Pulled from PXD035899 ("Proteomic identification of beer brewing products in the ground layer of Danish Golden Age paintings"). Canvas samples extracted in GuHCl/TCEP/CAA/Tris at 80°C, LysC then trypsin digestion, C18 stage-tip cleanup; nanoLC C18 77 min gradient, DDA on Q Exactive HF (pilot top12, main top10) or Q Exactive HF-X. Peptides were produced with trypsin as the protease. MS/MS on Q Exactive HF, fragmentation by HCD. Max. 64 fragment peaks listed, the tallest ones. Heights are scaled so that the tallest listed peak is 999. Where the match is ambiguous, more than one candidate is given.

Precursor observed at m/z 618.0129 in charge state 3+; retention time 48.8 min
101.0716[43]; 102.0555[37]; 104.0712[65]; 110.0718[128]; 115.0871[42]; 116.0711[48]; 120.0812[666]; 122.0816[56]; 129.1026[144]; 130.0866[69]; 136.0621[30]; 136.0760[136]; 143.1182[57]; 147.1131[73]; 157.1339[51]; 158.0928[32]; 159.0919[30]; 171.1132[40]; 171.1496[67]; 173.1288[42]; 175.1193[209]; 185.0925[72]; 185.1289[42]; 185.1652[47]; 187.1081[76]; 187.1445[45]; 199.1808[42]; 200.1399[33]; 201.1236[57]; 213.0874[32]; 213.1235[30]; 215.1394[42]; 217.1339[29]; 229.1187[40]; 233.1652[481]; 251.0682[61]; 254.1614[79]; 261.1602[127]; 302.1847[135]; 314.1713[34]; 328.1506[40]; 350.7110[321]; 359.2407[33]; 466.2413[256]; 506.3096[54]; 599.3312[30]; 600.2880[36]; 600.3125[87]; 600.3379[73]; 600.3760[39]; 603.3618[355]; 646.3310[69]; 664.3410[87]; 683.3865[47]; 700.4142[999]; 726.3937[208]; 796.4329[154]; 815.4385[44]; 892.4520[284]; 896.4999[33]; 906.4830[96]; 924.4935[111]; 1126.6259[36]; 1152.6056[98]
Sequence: LFPRPDPTIN[+0.9840]PPFLAR
P(correct): 0.99
Alternative assignments: none
Modifications: deamidation on N10 | Chemical formula: C88H134N22O22 | Calculated monoisotopic mass: 1851.0043 Da | Precursor mass error: +6.8 ppm | Backbone bonds with an ion: 9 of 15 | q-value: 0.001 | Precursor neutral mass: 1851.017 Da | Order taken from the database: L1-F2, P3-D6, P7-T8, L14-A15
Assignments: 120.0812 (immonium F); 157.1339 (int(LA-CO)); 158.0928 (y1-NH3); 175.1193 (y1); 185.0925 (int(PD-CO)); 185.1289 (int(LA)); 187.1445 (int(TI-CO)); 201.1236 (int(IN[+0.9840]-CO)); 213.0874 (int(PD)); 215.1394 (int(TI)); 229.1187 (int(IN[+0.9840])); 233.1652 (a2); 254.1614 (int(PR)); 261.1602 (b2); 302.1847 (y5++); 350.7110 (y6++); 359.2407 (y3); 466.2413 (int(PRPD)); 506.3096 (y4); 603.3618 (y5); 664.3410 (int(PRPDPT)); 683.3865 (y6-NH3); 700.4142 (y6); 726.3937 (b6); 796.4329 (y14++); 815.4385 (y7); 896.4999 (a8); 906.4830 (b8-H2O); 924.4935 (b8); 1126.6259 (y10); 1152.6056 (b10)